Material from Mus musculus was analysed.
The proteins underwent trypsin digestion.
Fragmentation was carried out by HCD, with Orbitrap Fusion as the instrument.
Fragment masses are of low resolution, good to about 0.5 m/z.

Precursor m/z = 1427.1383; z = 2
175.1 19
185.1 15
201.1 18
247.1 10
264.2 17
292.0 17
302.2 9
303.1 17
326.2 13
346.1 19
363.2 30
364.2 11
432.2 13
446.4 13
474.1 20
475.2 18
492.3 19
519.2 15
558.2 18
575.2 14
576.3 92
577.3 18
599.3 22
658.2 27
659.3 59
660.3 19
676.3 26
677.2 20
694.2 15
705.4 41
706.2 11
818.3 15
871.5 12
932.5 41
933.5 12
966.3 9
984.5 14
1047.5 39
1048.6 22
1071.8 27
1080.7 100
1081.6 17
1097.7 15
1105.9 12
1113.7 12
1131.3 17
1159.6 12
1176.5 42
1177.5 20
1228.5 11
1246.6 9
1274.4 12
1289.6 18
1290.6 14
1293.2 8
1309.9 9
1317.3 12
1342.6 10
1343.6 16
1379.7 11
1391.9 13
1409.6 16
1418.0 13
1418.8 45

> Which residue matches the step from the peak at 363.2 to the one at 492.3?
The interval measures 129.1 and matches glutamate (E), residue mass 129.0.

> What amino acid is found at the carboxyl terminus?
Arginine, symbol R.

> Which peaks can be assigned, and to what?
175.1 (y1 +R), 303.1 (y2 +Q), 432.2 (y3 +E), 519.2 (y4 +S), 576.3 (y5 +G), 705.4 (y6 +E), 932.5 (y8 +NL), 1047.5 (y9 +D), 1176.5 (y10 +E), 1289.6 (y11 +L), 1080.7 (y20++), 1131.3 (y21++ +T), 292.0 (b2 +QY), 363.2 (b3 +A), 492.3 (b4 +E), 694.2 (b6 +TT), 346.1 (b3-NH3), 474.1 (b4-H2O), 575.2 (b5-H2O), 676.3 (b6-H2O), 264.2 (a2), 1159.6 (b11-H2O or y10-NH3), 577.3 (y5 13C), 706.2 (y6 13C), 933.5 (y8 13C), 1048.6 (y9 13C), 1290.6 (y11 13C)

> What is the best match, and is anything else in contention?
QYAETTPLDGTDGSQLEDNLEGSEQR, firm

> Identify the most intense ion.
Peak m/z 1080.7 -> y20++: the last 20 residues (PLDGTDGSQLEDNLEGSEQR), charge 2+.